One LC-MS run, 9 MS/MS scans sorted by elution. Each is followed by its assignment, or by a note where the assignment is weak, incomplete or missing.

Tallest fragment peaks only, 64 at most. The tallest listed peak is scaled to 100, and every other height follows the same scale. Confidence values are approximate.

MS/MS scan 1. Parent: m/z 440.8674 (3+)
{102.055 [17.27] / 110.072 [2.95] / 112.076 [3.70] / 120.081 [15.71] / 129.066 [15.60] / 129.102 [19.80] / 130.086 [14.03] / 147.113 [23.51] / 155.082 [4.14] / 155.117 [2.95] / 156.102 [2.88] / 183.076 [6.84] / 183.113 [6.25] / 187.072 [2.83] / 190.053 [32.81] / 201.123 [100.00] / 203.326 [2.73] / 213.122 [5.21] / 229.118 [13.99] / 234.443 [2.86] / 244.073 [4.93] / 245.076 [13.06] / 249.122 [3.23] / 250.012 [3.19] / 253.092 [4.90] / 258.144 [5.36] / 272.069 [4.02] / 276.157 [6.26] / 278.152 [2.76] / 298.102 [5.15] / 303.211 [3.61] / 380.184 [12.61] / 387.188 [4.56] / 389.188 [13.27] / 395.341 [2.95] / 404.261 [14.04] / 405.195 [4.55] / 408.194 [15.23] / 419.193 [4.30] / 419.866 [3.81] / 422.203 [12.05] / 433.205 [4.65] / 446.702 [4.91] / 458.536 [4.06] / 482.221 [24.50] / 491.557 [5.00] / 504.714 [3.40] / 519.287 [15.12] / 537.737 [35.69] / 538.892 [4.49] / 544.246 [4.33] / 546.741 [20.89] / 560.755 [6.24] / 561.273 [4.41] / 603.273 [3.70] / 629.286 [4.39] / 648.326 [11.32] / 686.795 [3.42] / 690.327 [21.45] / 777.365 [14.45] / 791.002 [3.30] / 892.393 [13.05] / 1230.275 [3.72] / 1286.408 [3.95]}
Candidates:
#1 DLEADEEDTRK, probability 99%
Calculated monoisotopic mass: 1319.5841 Da; Explained intensity: 59%; Organism: Homo sapiens; Precursor neutral mass: 1319.580 Da; Order not shown by the fragments: D1-L2
Identified fragments: 147.113 y1 +K, 303.211 y2 +R, 404.261 y3 +T, 519.287 y4 +D, 648.326 y5 +E, 777.365 y6 +E, 389.188 y6^2, 892.393 y7 +D, 446.702 y7^2, 482.221 y8^2 +A, 546.741 y9^2 +E, 229.118 b2 +DL, 129.102 y1-H2O, 130.086 y1-NH3, 380.184 y6-H2O^2, 537.737 y9-H2O^2, 201.123 a2, 187.072 int AD, 245.076 int DE, 102.055 imm. E

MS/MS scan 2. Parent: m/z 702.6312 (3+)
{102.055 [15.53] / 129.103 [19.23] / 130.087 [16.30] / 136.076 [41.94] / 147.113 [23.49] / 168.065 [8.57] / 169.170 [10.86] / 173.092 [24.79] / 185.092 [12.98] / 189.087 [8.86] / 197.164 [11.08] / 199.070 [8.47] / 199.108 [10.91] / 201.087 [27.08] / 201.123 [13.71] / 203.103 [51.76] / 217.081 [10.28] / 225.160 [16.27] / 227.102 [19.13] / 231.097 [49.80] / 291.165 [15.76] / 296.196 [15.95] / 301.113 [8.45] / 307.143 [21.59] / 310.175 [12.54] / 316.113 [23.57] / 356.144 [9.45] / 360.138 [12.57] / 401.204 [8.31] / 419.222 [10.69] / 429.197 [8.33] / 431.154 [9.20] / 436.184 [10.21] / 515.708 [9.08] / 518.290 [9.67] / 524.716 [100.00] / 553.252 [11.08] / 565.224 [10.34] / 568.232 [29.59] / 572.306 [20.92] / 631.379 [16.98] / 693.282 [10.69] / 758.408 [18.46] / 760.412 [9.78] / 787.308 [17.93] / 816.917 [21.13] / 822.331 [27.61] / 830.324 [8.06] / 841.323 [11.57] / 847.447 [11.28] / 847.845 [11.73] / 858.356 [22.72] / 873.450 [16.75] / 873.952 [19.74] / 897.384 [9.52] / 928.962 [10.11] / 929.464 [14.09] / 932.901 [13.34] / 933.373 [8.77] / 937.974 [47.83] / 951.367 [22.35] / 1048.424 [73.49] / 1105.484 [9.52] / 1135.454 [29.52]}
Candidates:
#1 AEDIENDALSPEEQEEC(cam)K, probability 99%
Calculated monoisotopic mass: 2104.8743 Da; Explained intensity: 50%; Organism: Homo sapiens; Precursor neutral mass: 2104.872 Da; Order not shown by the fragments: A1-E2, E5-D7, A8-L9
Identified fragments: 147.113 y1 +K, 307.143 y2 +C(cam), 436.184 y3 +E, 565.224 y4 +E, 693.282 y5 +Q, 822.331 y6 +E, 951.367 y7 +E, 1048.424 y8 +P, 524.716 y8^2, 1135.454 y9 +S, 568.232 y9^2, 201.087 b2 +AE, 316.113 b3 +D, 429.197 b4 +I, 787.308 b7 +END, 129.103 y1-H2O, 130.087 y1-NH3, 515.708 y8-H2O^2, 841.323 b8-NH3, 173.092 a2, 401.204 a4, 185.092 int SP, 199.108 int PE-CO, 201.123 int LS, 227.102 int PE, 301.113 int NDA, 356.144 int PEE, 102.055 imm. E

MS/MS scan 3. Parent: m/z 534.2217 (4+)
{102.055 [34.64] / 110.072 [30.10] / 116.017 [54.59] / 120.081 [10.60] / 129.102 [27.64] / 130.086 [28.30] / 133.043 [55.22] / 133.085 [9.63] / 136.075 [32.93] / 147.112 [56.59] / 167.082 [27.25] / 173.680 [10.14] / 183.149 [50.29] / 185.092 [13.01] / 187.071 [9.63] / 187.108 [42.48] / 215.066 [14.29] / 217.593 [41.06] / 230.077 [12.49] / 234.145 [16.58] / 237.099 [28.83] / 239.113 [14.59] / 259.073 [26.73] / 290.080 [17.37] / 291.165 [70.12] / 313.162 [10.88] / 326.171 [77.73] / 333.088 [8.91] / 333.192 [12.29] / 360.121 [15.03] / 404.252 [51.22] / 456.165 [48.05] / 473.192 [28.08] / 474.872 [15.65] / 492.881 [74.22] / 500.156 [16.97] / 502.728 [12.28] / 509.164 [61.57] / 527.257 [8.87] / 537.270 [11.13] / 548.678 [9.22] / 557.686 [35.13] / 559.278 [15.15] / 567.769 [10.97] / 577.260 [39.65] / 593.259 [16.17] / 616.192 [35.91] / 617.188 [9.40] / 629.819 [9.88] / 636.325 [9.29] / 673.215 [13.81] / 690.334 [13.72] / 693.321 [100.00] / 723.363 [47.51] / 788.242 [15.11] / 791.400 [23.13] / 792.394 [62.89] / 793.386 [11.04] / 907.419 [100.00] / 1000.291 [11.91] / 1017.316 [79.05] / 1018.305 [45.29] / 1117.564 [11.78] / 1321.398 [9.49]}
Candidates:
#1 HTGC(cam)C(cam)GDNDPIDVC(cam)EIGSK, probability 99%
Calculated monoisotopic mass: 2132.8561 Da; Explained intensity: 58%; Organism: Homo sapiens; Precursor neutral mass: 2132.858 Da; Order not shown by the fragments: H1-T2, G3-C4, N8-D9, C14-E15
Identified fragments: 147.112 y1 +K, 234.145 y2 +S, 291.165 y3 +G, 404.252 y4 +I, 693.321 y6 +C(cam)E, 792.394 y7 +V, 907.419 y8 +D, 1117.564 y10 +PI, 559.278 y10^2, 239.113 b2 +HT, 456.165 b4 +GC(cam), 616.192 b5 +C(cam), 673.215 b6 +G, 788.242 b7 +D, 1017.316 b9 +ND, 509.164 b9^2, 557.686 b10^2 +P, 129.102 y1-H2O, 130.086 y1-NH3, 1000.291 b9-NH3, 500.156 b9-H2O^2, 548.678 b10-H2O^2, 230.077 int DN, 290.080 int C(cam)E, 326.171 int DPI, 333.088 int C(cam)GD, 102.055 imm. E, 110.072 imm. H, 133.043 imm. C(cam)

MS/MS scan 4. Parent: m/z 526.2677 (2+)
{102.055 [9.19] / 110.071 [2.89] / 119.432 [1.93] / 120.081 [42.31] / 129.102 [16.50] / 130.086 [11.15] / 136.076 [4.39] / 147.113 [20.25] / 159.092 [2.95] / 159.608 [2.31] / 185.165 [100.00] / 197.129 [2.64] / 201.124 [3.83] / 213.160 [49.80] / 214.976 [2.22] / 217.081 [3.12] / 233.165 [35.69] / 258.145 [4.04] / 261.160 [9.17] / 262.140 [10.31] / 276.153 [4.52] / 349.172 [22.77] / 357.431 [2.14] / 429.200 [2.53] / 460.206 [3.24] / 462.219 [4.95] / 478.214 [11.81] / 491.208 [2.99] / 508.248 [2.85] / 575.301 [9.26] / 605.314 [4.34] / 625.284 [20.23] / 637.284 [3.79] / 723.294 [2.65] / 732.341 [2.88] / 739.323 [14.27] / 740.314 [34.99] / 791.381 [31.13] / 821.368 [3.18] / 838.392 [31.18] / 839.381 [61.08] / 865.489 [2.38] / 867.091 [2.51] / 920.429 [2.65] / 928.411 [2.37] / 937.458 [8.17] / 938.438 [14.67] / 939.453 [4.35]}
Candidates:
#1 LVVN(deam)FESDK, probability 99%
Calculated monoisotopic mass: 1050.5233 Da; Explained intensity: 65%; Organism: Homo sapiens; Precursor neutral mass: 1050.521 Da; Order not shown by the fragments: L1-V2
Identified fragments: 147.113 y1 +K, 262.140 y2 +D, 349.172 y3 +S, 478.214 y4 +E, 625.284 y5 +F, 740.314 y6 +N(deam), 839.381 y7 +V, 213.160 b2 +LV, 129.102 y1-H2O, 130.086 y1-NH3, 460.206 y4-H2O, 821.368 y7-H2O, 920.429 y8-H2O, 185.165 a2, 217.081 int ES, 102.055 imm. E, 120.081 imm. F

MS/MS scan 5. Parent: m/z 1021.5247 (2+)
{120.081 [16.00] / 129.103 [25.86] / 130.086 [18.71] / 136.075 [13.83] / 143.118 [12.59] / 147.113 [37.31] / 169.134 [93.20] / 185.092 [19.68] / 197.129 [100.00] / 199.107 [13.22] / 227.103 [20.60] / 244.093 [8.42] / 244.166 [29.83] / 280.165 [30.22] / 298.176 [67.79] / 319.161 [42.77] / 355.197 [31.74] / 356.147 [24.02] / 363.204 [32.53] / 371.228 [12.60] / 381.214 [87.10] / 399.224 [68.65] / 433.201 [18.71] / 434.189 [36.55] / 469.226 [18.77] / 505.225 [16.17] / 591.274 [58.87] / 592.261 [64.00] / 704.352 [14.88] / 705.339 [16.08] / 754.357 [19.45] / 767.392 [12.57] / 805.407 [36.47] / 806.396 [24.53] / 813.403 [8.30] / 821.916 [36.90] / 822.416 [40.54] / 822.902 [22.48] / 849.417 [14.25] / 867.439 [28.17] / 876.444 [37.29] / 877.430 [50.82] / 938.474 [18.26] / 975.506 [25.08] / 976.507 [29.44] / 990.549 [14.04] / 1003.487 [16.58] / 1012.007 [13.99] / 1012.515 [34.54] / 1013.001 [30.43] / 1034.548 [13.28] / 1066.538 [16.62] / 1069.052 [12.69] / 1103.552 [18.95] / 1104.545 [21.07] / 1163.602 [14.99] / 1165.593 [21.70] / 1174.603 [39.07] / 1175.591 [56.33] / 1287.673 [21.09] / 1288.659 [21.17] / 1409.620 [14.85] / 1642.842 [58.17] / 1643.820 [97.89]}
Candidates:
#1 PVTTPEEIAQVATISAN(deam)GDK, probability 90%
#2 PVTTPEEIAQVATISANGDK selected as M+1, probability 5%
Calculated monoisotopic mass: 2041.0215 Da; Explained intensity: 66%; Organism: Homo sapiens; Precursor neutral mass: 2041.035 Da; Order not shown by the fragments: P1-V2, P5-E7, G18-D19
Identified fragments (top candidate): 147.113 y1 +K, 319.161 y3 +GD, 434.189 y4 +N(deam), 505.225 y5 +A, 592.261 y6 +S, 705.339 y7 +I, 806.396 y8 +T, 877.430 y9 +A, 976.507 y10 +V, 1104.545 y11 +Q, 1175.591 y12 +A, 1288.659 y13 +I, 1643.820 y16 +PEE, 822.416 y16^2, 197.129 b2 +PV, 298.176 b3 +T, 399.224 b4 +T, 754.357 b7 +PEE, 867.439 b8 +I, 938.474 b9 +A, 1066.538 b10 +Q, 1165.593 b11 +V, 129.103 y1-H2O, 130.086 y1-NH3, 813.403 y16-H2O^2, 280.165 b3-H2O, 381.214 b4-H2O, 169.134 a2, 371.228 a4, 1012.515 precursor-H2O^2, 1013.001 precursor-NH3^2, 199.107 int TP, 227.103 int PE, 244.093 int AN(deam)G, 356.147 int PEE, 469.226 int PEEI

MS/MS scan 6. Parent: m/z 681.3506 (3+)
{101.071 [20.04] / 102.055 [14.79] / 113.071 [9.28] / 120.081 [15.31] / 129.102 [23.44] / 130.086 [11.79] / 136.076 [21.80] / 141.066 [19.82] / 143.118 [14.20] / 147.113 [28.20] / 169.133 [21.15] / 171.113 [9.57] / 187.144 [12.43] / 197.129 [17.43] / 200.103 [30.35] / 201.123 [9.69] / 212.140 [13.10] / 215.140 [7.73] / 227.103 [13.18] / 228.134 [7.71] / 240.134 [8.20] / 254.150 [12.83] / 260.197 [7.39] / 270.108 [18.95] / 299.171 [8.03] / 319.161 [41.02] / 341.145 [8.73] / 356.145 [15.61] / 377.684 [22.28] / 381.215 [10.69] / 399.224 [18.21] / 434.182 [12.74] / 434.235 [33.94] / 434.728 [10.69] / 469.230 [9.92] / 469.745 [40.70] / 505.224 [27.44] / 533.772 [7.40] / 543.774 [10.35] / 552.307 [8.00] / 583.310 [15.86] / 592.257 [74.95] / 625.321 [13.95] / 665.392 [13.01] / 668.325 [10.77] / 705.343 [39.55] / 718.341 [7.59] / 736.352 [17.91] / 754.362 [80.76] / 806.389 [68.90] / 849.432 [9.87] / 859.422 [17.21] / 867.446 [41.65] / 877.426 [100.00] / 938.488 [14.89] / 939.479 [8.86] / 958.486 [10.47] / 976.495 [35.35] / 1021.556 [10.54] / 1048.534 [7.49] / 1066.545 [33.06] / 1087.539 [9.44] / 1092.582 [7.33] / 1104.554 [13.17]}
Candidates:
#1 PVTTPEEIAQVATISAN(deam)GDK, probability 99%
Calculated monoisotopic mass: 2041.0215 Da; Explained intensity: 74%; Organism: Homo sapiens; Precursor neutral mass: 2041.030 Da; Order not shown by the fragments: P1-V2, P5-E6, A16-N17, G18-D19
Identified fragments: 147.113 y1 +K, 319.161 y3 +GD, 505.224 y5 +AN(deam), 592.257 y6 +S, 705.343 y7 +I, 806.389 y8 +T, 877.426 y9 +A, 976.495 y10 +V, 1104.554 y11 +Q, 197.129 b2 +PV, 399.224 b4 +TT, 625.321 b6 +PE, 754.362 b7 +E, 867.446 b8 +I, 938.488 b9 +A, 1066.545 b10 +Q, 129.102 y1-H2O, 130.086 y1-NH3, 859.422 y9-H2O, 958.486 y10-H2O, 543.774 y11-H2O^2, 381.215 b4-H2O, 736.352 b7-H2O, 849.432 b8-H2O, 1048.534 b10-H2O, 169.133 a2, 143.118 int VA-CO, 171.113 int VA, 187.144 int TI-CO, 200.103 int AQ, 201.123 int VT, 215.140 int TI, 227.103 int PE, 228.134 int QV, 299.171 int AQV, 356.145 int PEE, 469.230 int PEEI, 668.325 int PEEIAQ, 101.071 imm. Q, 102.055 imm. E

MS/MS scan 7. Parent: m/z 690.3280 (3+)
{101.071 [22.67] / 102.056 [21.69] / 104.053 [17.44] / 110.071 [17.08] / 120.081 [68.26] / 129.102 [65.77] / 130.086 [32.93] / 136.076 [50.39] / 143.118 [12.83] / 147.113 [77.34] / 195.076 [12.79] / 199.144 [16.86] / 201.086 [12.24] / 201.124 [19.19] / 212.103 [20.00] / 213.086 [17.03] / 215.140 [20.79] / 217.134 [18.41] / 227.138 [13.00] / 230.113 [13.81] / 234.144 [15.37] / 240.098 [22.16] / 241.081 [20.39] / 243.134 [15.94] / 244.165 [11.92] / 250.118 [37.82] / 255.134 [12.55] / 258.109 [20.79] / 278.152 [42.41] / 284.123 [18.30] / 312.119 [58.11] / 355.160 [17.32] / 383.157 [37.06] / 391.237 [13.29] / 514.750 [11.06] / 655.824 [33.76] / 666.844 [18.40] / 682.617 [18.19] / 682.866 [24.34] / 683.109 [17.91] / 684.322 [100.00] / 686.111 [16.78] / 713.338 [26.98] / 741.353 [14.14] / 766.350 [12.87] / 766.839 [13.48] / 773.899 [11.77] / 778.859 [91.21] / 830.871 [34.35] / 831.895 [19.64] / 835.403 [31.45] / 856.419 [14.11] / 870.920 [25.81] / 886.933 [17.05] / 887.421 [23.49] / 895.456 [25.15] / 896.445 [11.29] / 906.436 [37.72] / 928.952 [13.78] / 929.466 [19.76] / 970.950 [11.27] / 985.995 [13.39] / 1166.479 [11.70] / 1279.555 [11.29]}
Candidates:
#1 QEAAIMDYNRDIEEIMK, probability 99%
Calculated monoisotopic mass: 2067.9605 Da; Explained intensity: 61%; Organism: Homo sapiens; Precursor neutral mass: 2067.962 Da; Order not shown by the fragments: Y8-E14
Identified fragments: 147.113 y1 +K, 278.152 y2 +M, 391.237 y3 +I, 655.824 y10^2, 713.338 y11^2 +D, 778.859 y12^2 +M, 835.403 y13^2 +I, 870.920 y14^2 +A, 906.436 y15^2 +A, 970.950 y16^2 +E, 258.109 b2 +QE, 129.102 y1-H2O, 130.086 y1-NH3, 240.098 b2-H2O, 241.081 b2-NH3, 312.119 b3-NH3, 383.157 b4-NH3, 766.350 b13-H2O^2, 766.839 b13-NH3^2, 830.871 b14-H2O^2, 101.071 a1, 230.113 a2, 684.322 precursor-H2O^3, 201.086 int EA, 215.140 int IE-CO, 243.134 int IE, 102.056 imm. E, 104.053 imm. M, 136.076 imm. Y

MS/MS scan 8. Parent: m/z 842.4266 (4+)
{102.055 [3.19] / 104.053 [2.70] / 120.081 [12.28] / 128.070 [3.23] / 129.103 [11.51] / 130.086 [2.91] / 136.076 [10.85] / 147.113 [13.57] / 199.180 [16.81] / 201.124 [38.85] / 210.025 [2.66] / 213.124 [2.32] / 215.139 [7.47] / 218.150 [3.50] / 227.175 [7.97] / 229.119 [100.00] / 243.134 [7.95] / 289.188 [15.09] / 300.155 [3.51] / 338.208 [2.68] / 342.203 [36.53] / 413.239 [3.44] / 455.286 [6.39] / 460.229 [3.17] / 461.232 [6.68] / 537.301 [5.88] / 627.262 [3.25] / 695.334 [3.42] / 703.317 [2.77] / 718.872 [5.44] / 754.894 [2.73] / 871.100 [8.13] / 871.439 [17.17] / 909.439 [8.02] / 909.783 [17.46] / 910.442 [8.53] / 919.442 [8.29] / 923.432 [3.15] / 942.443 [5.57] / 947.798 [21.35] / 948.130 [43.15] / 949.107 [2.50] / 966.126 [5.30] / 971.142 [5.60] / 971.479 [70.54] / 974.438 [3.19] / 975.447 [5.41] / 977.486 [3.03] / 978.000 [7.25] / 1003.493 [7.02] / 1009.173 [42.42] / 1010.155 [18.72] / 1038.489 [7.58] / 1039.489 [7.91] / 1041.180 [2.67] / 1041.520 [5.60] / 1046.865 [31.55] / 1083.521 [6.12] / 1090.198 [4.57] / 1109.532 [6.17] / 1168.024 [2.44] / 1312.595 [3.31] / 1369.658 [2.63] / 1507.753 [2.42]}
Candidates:
#1 VEIIAN(deam)DQGNRTTPSYVAFTDTERLIGDAAK, probability 35%
#2 VEIIANDQGN(deam)RTTPSYVAFTDTERLIGDAAK, probability 30%
#3 VEIIANDQ(deam)GNRTTPSYVAFTDTERLIGDAAK, probability 20%
Precursor neutral mass: 3365.677 Da
Identified fragments (top candidate): 147.113 y1 +K, 218.150 y2 +A, 289.188 y3 +A, 461.232 y5 +GD, 537.301 y10^2, 718.872 y13^2 +FTD, 1507.753 y14 +A, 977.486 y18^2, 871.100 y24^3, 909.439 y25^3 +D, 947.798 y26^3 +N(deam), 971.479 y27^3 +A, 1009.173 y28^3 +I, 1046.865 y29^3 +I, 229.119 b2 +VE, 342.203 b3 +I, 455.286 b4 +I, 129.103 y1-H2O, 130.086 y1-NH3, 923.432 b9-H2O, 1038.489 b10-NH3, 201.124 a2, 199.180 int II-CO, 215.139 int EI-CO, 227.175 int II, 243.134 int EI, 300.155 int IAN(deam), 413.239 int IIAN(deam), 102.055 imm. E, 120.081 imm. F, 136.076 imm. Y, 871.439 y24^3 isotope, 948.130 y26^3 isotope, 1039.489 b10-NH3 isotope

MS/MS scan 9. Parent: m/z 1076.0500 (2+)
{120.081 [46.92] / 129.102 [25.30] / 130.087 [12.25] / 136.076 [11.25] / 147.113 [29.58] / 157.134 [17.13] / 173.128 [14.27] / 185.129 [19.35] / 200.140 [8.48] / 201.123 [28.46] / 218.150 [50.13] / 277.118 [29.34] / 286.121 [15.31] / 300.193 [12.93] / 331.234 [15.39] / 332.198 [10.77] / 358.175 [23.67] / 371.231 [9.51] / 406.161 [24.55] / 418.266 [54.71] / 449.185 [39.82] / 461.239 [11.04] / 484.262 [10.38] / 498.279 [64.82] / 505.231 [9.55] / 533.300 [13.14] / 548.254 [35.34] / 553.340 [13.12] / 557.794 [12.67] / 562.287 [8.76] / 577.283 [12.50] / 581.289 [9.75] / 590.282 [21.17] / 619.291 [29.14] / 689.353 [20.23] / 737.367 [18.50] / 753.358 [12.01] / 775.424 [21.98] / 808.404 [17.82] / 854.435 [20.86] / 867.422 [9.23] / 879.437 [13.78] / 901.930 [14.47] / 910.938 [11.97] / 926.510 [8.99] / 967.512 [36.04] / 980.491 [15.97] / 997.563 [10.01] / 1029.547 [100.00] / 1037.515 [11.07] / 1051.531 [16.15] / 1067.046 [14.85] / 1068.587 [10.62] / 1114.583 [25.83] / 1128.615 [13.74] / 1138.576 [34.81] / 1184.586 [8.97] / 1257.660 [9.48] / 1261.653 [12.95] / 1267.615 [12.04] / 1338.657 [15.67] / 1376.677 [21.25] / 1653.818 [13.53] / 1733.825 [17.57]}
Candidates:
#1 ARQAAPC(cam)VLFFDELDSIAK, probability 99%
Calculated monoisotopic mass: 2150.0830 Da; Explained intensity: 51%; Organism: Homo sapiens; Precursor neutral mass: 2150.085 Da; Order not shown by the fragments: A1-A5, P6-V8
Identified fragments: 147.113 y1 +K, 218.150 y2 +A, 331.234 y3 +I, 418.266 y4 +S, 533.300 y5 +D, 775.424 y7 +EL, 1037.515 y9 +FD, 1184.586 y10 +F, 1653.818 y14, 498.279 b5, 854.435 b8 +PC(cam)V, 967.512 b9 +L, 484.262 b9^2, 1114.583 b10 +F, 557.794 b10^2, 1261.653 b11 +F, 1376.677 b12 +D, 753.358 b13^2 +E, 1733.825 b15 +LD, 867.422 b15^2, 910.938 b16^2 +S, 129.102 y1-H2O, 130.087 y1-NH3, 200.140 y2-H2O, 201.123 y2-NH3, 901.930 b16-H2O^2, 1067.046 precursor-H2O^2, 157.134 int IA-CO, 185.129 int IA, 505.231 int FDEL, 120.081 imm. F

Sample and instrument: Organism(s): Homo sapiens. Recorded for this sample: material: colorectal tissue, microdissected cells (FFPE); clinical group: cancer. The sample was digested using trypsin. How were the ions fragmented? By HCD.